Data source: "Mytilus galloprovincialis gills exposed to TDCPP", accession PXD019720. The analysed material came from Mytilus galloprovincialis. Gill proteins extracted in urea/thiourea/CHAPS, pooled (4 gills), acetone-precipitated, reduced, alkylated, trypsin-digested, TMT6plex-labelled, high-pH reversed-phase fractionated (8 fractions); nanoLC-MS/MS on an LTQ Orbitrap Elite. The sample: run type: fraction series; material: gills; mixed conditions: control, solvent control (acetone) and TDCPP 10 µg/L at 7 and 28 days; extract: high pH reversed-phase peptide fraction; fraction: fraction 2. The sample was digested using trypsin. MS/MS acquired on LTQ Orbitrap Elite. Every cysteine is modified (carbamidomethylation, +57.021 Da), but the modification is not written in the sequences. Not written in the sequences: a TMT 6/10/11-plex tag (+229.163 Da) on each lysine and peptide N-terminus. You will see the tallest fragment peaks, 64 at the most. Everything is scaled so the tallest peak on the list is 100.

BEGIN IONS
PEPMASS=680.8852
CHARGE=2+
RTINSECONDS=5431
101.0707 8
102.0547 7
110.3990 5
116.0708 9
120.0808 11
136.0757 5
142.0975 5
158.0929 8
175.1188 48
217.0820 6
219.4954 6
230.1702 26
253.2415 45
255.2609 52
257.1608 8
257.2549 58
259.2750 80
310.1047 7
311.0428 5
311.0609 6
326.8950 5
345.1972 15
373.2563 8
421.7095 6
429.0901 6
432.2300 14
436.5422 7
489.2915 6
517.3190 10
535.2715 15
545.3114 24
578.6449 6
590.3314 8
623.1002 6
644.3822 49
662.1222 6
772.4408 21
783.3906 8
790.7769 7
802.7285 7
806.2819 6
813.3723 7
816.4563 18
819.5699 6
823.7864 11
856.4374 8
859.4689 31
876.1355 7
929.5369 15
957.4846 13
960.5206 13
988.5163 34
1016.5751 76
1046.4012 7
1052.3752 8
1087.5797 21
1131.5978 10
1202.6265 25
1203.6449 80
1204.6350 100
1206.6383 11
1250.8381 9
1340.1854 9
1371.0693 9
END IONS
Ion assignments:
- y1, 175.1188
- y3, 373.2563
- y7, 816.4563
- y8, 929.5369
- y9, 1016.5751
- b1, 345.1972
- b2, 432.2300
- b3, 545.3114
- b4, 644.3822
- b5, 772.4408
- b6, 859.4689
- b7, 988.5163
- b8, 1087.5797
- y1-NH3, 158.0929
- y2-NH3, 257.1608
- a3, 517.3190
- a7, 960.5206
- imm. Q, 101.0707
- imm. E, 102.0547
- cleaved tag, 230.1702
First choice: DSLVQSEVVR [very high]
Elemental formula: C55[13C]4H102N15[15N]O20
Calculated mass: 1359.7561 Da
Precursor error: -0.2 ppm
Intensity explained: 39%
Cleavages seen: 9 of 9
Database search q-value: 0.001
From protein: Dystonin (MGAL_10B065686, A0A8B6GZS7)
Protein positions: 270-279
Protein's organism: Mytilus galloprovincialis
Order not shown by the fragments: none